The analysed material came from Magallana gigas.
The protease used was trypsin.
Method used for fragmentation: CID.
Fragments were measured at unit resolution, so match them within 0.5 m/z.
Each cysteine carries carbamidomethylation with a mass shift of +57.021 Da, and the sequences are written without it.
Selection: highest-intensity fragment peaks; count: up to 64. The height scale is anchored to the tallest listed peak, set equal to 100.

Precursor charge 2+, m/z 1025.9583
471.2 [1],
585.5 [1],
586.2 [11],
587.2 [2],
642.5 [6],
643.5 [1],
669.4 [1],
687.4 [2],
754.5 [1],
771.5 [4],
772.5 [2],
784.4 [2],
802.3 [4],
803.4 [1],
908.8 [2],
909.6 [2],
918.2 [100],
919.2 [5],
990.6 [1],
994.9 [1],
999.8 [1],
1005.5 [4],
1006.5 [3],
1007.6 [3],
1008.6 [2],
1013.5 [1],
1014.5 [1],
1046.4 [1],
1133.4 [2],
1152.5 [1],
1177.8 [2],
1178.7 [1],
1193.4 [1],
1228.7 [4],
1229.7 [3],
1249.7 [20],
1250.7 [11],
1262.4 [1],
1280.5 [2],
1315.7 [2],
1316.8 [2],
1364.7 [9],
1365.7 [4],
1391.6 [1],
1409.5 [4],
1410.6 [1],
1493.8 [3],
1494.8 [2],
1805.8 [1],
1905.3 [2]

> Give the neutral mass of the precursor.
It comes to 2049.902 Da, via (m/z − 1.00728) × 2.

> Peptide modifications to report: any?
No modifications to list.

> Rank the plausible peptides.
SEPDEEDPFSFEGPEIVK - 0.99

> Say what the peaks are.
y(16)++ at 918.2 | y(11) at 1249.7 | y(11) 13C at 1250.7 | y(12) at 1364.7 | y(6) at 642.5 | y(9) at 1005.5 | y(7) at 771.5 | b(7) at 802.3 | y(12) 13C at 1365.7 | b(12) at 1409.5 | y(13) at 1493.8 | y(9) 13C at 1006.5 | b(11) at 1280.5 | y(13) 13C at 1494.8 | b(10) at 1133.4 | y(7) 13C at 772.5 | b(12) 13C at 1410.6 | b(7) 13C at 803.4 | y(6) 13C at 643.5 | b(9) at 1046.4 | b(16) at 1805.8

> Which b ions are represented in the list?
b7, b9, b10, b11, b12 and b16.